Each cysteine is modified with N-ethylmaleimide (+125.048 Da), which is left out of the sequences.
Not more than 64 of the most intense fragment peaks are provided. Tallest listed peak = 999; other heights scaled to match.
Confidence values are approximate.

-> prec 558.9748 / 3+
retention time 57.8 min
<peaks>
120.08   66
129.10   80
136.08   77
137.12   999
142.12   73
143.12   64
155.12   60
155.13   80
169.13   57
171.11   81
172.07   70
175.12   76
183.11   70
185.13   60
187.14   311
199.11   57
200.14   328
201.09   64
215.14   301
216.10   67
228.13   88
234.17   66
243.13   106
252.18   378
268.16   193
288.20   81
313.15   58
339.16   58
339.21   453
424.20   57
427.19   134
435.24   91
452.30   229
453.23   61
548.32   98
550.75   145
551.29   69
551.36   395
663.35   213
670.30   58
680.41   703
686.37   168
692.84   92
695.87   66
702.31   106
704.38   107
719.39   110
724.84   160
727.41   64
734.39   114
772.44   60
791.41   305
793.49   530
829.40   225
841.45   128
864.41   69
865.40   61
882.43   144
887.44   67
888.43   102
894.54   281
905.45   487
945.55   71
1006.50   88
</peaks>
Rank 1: MK(+8)PTNNSTLEVISPK(+8) (firm, 99%)
Modifications: a heavy SILAC label on K2 and a heavy SILAC label on K15
Bond coverage: 10 of 14
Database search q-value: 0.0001
Protein's organism: Drosophila melanogaster
Observed mass: 1673.903 Da
Explained peaks:
<peaks>
120.08   66 "n/a"
129.10   80 "n/a"
136.08   77 "n/a"
137.12   999 "y1-H2O"
142.12   73 "n/a"
143.12   64 "n/a"
155.12   60 "n/a"
155.13   80 "y1"
169.13   57 "n/a"
171.11   81 "n/a"
172.07   70 "n/a"
175.12   76 "n/a"
183.11   70 "n/a"
185.13   60 "n/a"
187.14   311 "n/a"
199.11   57 "n/a"
200.14   328 "n/a"
201.09   64 "n/a"
215.14   301 "n/a"
216.10   67 "n/a"
228.13   88 "n/a"
234.17   66 "y2-H2O"
243.13   106 "n/a"
252.18   378 "y2"
268.16   193 "b2"
288.20   81 "n/a"
313.15   58 "int. PTN"
339.16   58 "b6-NH3²⁺"
339.21   453 "y3"
424.20   57 "n/a"
427.19   134 "int. PTNN"
435.24   91 "n/a"
452.30   229 "y4"
453.23   61 "n/a"
548.32   98 "n/a"
550.75   145 "n/a"
551.29   69 "n/a"
551.36   395 "y5"
663.35   213 "n/a"
670.30   58 "n/a"
680.41   703 "y6"
686.37   168 "n/a"
692.84   92 "n/a"
695.87   66 "y13-NH3²⁺"
702.31   106 "n/a"
704.38   107 "y13²⁺"
719.39   110 "n/a"
724.84   160 "n/a"
727.41   64 "n/a"
734.39   114 "n/a"
772.44   60 "y14²⁺"
791.41   305 "n/a"
793.49   530 "y7"
829.40   225 "n/a"
841.45   128 "n/a"
864.41   69 "b8-H2O"
865.40   61 "b8-NH3"
882.43   144 "b8"
887.44   67 "n/a"
888.43   102 "n/a"
894.54   281 "y8"
905.45   487 "n/a"
945.55   71 "n/a"
1006.50   88 "n/a"
</peaks>

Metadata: Species of origin: Drosophila melanogaster. Recorded for this sample: strain: S2R+; material: cells; silac mix: Hakai knockdown (heavy) vs lacZ control knockdown (light), forward. The proteins were cleaved with trypsin. Fragmentation: HCD; instrument: Q Exactive Plus.